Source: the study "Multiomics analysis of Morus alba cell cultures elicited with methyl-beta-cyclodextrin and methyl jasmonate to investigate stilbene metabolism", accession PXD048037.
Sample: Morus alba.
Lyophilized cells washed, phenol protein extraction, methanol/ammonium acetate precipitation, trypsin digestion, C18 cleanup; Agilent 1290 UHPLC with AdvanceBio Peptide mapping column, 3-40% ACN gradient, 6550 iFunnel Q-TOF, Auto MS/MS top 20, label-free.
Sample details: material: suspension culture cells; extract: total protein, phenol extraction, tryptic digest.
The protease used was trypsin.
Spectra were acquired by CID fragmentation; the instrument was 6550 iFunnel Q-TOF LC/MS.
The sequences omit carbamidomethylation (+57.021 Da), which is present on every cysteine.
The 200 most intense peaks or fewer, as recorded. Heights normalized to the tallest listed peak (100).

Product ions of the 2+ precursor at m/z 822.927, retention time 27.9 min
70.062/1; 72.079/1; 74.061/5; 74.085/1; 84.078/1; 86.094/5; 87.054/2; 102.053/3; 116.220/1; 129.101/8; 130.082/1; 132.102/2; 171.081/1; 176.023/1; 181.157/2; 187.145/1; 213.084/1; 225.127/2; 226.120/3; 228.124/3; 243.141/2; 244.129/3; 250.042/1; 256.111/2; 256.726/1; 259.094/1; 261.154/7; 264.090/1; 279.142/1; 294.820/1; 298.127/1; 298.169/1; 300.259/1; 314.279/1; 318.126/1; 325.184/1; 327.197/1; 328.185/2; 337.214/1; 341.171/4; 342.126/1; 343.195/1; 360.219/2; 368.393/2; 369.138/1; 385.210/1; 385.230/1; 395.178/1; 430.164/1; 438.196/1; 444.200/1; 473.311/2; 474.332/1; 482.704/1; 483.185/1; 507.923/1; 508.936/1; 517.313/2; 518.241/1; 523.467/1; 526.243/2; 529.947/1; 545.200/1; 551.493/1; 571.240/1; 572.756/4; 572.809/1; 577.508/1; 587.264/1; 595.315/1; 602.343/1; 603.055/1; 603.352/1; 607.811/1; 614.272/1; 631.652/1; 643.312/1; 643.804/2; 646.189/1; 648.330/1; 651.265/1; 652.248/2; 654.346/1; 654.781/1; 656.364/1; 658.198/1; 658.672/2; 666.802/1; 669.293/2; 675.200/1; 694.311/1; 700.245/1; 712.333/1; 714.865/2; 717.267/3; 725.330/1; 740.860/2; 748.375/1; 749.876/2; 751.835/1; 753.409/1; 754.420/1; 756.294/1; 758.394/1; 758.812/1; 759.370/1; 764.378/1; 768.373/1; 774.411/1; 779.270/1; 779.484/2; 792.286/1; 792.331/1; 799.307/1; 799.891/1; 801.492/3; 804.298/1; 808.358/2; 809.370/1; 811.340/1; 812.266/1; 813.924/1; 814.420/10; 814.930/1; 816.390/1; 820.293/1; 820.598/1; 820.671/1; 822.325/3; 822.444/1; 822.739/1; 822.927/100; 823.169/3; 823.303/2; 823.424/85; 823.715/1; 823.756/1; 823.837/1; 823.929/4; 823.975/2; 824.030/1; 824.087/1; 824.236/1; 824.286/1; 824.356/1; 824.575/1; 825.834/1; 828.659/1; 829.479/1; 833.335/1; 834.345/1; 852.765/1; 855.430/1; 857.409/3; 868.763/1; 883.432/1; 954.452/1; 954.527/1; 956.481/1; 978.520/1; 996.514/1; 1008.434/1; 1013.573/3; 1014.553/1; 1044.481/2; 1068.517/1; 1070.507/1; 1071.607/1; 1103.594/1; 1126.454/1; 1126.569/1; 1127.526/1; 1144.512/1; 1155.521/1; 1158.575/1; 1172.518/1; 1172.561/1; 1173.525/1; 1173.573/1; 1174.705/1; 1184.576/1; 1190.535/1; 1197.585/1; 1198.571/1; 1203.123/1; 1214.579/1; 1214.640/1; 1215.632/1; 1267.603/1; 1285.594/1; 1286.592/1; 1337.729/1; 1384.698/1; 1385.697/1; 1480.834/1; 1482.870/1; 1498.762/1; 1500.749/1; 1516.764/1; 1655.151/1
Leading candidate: ESTLSNPDKAEIVNK, probability 0.99
Formula: C69H117N19O27 | Explained intensity: 62% | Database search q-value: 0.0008 | Neutral mass: 1643.839 Da
Fragment annotation: 70.062 [imm P], 72.079 [imm V], 74.061 [imm T], 86.094 [imm L/I], 129.101 [y1-H2O], 244.129 [y2-NH3], 261.154 [y2], 318.126 [b3], 343.195 [y3-NH3], 360.219 [y3], 473.311 [y4], 518.241 [b5], 602.343 [y5], 607.811 [y11++], 614.272 [b6-H2O], 643.312 [b12++], 654.346 [int PDKAEI], 656.364 [y6-NH3], 740.860 [b14-H2O++], 749.876 [b14++], 758.394 [y14++], 801.492 [y7], 813.924 [precursor-H2O++], 814.420 [precursor-NH3++], 822.927 [precursor++], 823.424 [precursor++ M+1], 954.452 [b9-H2O], 1013.573 [y9], 1155.521 [b11-NH3], 1172.561 [b11], 1173.573 [b11 M+1], 1214.640 [y11], 1215.632 [y11 M+1], 1267.603 [b12-H2O], 1384.698 [b13], 1498.762 [b14]